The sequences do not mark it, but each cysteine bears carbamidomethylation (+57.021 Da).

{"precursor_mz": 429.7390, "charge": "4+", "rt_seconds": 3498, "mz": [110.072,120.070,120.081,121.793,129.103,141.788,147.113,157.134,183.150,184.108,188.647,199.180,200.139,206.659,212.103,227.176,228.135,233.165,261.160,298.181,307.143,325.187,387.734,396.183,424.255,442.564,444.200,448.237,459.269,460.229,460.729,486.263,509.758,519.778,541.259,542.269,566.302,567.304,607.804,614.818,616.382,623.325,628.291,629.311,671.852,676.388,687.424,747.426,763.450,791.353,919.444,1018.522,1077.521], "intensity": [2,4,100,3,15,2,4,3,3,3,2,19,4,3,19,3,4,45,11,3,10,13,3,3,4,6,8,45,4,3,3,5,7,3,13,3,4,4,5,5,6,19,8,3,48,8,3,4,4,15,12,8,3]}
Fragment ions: 110.072 imm. H, 120.081 imm. F, 129.103 y1-H2O, 147.113 y1, 184.108 int PN-CO, 199.180 int II-CO, 200.139 int NI-CO, 212.103 int PN, 227.176 int II, 228.135 int NI, 233.165 a2, 261.160 b2, 307.143 y2, 325.187 int IPN, 396.183 y6++, 424.255 int PNIV, 444.200 y3, 448.237 y11+++, 460.229 y7++, 460.729 y7++ isotope, 509.758 y8++, 541.259 y4, 566.302 y9++, 614.818 y10-NH3++, 623.325 y10++, 628.291 y5, 671.852 y11++, 791.353 y6, 919.444 y7, 1018.522 y8
Peptide: FIIPNIVKYSPHCK (very strong, 99%)
Formula: C81H126N20O19S | Precursor mass error: +2.3 ppm | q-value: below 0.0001 | Protein: L-lactate dehydrogenase A chain (Ldha, P06151) | Neutral mass: 1714.927 Da | Residues whose order the peaks leave open: F1-I2

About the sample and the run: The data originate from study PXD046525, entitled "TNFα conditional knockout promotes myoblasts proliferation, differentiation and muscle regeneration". The specimen is from Mus musculus. The sample: material: primary myoblasts; genotype: floxed control (Tnf flox); time: 2 days differentiation; extract: cytoplasmic protein fraction. The peptides result from digestion with trypsin. The fragmentation method was HCD, and the measurements were made on Orbitrap Exploris 480.